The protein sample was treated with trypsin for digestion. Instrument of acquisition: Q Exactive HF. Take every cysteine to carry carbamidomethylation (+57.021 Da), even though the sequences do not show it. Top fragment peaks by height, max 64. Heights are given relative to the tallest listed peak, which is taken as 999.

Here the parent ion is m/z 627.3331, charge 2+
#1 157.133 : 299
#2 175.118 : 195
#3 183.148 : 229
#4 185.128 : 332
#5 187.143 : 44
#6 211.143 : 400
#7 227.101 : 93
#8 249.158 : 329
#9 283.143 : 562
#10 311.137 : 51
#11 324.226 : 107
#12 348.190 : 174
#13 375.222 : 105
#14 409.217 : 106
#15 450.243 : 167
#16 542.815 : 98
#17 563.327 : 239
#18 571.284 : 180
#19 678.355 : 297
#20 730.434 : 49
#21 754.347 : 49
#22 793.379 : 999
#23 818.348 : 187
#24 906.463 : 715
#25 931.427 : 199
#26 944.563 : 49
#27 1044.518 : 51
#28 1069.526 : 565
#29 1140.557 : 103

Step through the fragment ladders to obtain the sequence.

Charge 2+ and m/z 627.3331 put the neutral mass of the precursor at 1252.652 Da.

y-ion ladder, read starting at the C-terminus, from H2O plus a proton (19.018):
y1 175.118: +156.100 = R
y(n) 450.243: +275.125 = a gap that could be F + Q, or K + M(+15.99)
y(n) 563.327: +113.084 = L/I
y(n) 678.355: +115.028 = D
y(n) 793.379: +115.024 = D
y(n) 906.463: +113.084 = L/I
y(n) 1069.526: +163.063 = Y
y(n) 1140.557: +71.031 = A
Gap from the last y ion to MH+: 113.10 = L/I

b series, N-terminal end first, starting from the mass of a proton (1.007):
b2 185.128: +184.121 = a gap that could be A + L/I
b3 348.190: +163.062 = Y

Result: LAYLDDL[gap 275.125]R, incomplete where a mass is shown. Leu and Ile weigh the same, so both are written L.

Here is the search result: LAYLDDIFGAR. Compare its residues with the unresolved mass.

The gap of 275.125 is FGA, calculated 275.127.
The whole peptide comes to 1252.645 Da, against 1252.652 measured.

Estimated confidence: 99%
Peak assignments: {"a2": 157.133, "y1": 175.118, "b2": 185.128, "b3": 348.190, "y4": 450.243, "y5": 563.327, "y6": 678.355, "y7": 793.379, "y8": 906.463, "y9": 1069.526, "y10": 1140.557}